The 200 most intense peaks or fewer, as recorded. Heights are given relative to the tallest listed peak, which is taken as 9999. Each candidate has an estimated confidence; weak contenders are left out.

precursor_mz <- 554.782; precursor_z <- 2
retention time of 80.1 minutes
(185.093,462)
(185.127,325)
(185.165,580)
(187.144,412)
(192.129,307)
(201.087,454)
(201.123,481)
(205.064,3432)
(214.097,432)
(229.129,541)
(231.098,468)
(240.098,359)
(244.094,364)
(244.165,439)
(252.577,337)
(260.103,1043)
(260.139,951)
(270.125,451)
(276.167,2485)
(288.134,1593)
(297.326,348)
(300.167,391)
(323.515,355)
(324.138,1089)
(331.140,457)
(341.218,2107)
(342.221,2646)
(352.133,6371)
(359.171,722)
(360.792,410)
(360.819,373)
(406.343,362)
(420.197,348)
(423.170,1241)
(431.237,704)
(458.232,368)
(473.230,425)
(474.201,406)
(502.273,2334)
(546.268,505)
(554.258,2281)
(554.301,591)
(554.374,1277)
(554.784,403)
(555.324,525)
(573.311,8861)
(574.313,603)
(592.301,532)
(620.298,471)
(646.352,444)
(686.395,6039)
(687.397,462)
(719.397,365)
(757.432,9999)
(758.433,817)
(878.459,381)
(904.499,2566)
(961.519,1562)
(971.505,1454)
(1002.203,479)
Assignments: y4 431.237, y5 +A 502.273, y6 +A 573.311, y7 +I 686.395, y8 +A 757.432, y9 +F 904.499, y10 +G 961.519, b2 +M[Oxidation]G 205.064, b3 +F 352.133, b4 +A 423.170, y2-NH3 229.129, y3-NH3 300.167, b3-CH4SO 288.134, b4-CH4SO 359.171, a3 324.138, precursor-NH3^2 546.268, precursor^2 554.784, int AI 185.127, y6 13C 574.313, y7 13C 687.397, y8 13C 758.433
Top hit: M[Oxidation]GFAIAANAAR (99%)
PTMs: oxidation on M1
Chemical formula: C47H77N15O14S
Theoretical neutral mass: 1107.5495 Da
Share of listed intensity explained: 65%
Cleavages seen: 7 of 10
Protein's organism: Chlorobaculum tepidum
Observed mass: 1107.549 Da

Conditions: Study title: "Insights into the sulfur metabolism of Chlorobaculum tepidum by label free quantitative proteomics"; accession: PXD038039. Sample source (organism): Chlorobaculum tepidum TLS. Experimental condition: material: whole cell lysate; time: 20 hours post incubation. Cleavage enzyme: trypsin. The technique used to fragment the peptides was HCD.